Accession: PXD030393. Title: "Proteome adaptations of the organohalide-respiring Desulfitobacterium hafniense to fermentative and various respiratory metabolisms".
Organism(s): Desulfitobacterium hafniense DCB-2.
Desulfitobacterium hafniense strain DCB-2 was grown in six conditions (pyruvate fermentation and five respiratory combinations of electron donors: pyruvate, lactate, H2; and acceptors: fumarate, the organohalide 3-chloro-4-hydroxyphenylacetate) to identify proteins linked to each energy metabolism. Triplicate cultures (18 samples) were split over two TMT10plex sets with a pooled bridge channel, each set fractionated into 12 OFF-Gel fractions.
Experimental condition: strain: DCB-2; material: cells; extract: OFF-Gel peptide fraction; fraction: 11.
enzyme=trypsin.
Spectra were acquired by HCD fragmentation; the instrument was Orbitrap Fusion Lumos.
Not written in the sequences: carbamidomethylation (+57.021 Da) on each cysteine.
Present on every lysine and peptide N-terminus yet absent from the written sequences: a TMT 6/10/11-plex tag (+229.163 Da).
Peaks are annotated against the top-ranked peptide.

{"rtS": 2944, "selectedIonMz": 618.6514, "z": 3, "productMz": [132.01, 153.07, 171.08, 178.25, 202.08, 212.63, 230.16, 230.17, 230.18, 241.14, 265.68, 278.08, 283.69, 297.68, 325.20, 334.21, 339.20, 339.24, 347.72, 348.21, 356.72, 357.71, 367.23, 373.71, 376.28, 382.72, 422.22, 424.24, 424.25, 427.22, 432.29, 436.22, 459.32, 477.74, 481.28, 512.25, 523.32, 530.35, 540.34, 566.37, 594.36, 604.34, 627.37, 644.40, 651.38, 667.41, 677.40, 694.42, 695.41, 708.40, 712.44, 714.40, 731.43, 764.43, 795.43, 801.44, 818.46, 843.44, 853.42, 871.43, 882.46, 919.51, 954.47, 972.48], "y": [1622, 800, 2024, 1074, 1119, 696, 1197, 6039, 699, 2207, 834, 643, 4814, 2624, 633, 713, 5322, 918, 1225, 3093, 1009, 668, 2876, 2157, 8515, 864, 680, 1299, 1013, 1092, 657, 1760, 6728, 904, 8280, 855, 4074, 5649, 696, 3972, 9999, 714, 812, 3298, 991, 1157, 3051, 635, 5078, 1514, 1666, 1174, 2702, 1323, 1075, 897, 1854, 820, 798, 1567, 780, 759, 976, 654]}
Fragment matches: -
Call: no reliable match
Precursor neutral mass: 1852.932 Da